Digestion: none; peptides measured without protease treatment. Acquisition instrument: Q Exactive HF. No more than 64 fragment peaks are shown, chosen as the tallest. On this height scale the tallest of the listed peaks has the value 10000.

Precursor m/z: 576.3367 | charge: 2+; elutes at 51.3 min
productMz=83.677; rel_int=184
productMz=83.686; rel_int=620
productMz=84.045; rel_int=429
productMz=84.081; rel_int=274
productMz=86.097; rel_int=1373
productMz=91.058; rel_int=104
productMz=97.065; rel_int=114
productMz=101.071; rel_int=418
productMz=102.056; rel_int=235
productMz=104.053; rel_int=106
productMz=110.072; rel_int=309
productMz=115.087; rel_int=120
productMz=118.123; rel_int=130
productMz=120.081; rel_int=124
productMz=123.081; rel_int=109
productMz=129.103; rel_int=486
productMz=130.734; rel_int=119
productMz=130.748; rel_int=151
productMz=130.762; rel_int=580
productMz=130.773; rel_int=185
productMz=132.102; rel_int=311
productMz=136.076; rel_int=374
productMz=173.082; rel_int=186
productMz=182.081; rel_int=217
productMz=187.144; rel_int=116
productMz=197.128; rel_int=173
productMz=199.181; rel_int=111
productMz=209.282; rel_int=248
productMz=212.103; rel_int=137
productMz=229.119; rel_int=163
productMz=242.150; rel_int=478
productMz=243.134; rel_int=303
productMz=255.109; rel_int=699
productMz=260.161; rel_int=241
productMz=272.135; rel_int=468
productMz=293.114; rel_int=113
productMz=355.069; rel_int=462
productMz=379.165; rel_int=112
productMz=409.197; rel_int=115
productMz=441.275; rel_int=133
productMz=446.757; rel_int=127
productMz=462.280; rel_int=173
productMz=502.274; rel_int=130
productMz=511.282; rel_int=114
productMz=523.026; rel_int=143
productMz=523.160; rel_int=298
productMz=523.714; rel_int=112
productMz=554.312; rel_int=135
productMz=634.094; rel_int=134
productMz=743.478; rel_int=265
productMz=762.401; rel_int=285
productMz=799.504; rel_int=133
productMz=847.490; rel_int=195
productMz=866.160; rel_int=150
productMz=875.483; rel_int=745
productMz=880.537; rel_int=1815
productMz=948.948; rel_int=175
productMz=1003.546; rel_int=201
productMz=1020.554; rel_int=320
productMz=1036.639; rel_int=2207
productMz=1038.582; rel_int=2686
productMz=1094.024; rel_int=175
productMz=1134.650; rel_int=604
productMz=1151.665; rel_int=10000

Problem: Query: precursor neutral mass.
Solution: 1150.659 Da, which is the difference m/z − 1.00728 multiplied by 2.

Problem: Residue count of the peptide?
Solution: Number of residues: 9.

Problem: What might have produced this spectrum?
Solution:
* DRHLRTLQI, very high, 99%

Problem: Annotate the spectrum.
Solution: 84.045 [immonium Q-NH3] | 86.097 [immonium L/I] | 101.071 [immonium Q] | 110.072 [immonium H] | 132.102 [y1] | 242.150 [y2-H2O] | 243.134 [y2-NH3] | 255.109 [b2-NH3] | 260.161 [y2] | 272.135 [b2] | 409.197 [b3] | 446.757 [b7(2+)] | 502.274 [b8-NH3(2+)] | 743.478 [y6] | 762.401 [b6-NH3] | 875.483 [b7-NH3] | 880.537 [y7] | 1003.546 [b8-NH3] | 1036.639 [y8] | 1151.665 [prec]

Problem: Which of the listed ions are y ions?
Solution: y1, y2, y6, y7 and y8.

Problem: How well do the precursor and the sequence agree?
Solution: The calculated value is m/z 576.3358, and the resulting error is +1.5 ppm.

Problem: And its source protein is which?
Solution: Endosome-associated-trafficking regulator 1 (ENTR1, Q96C92), residues 261 to 269.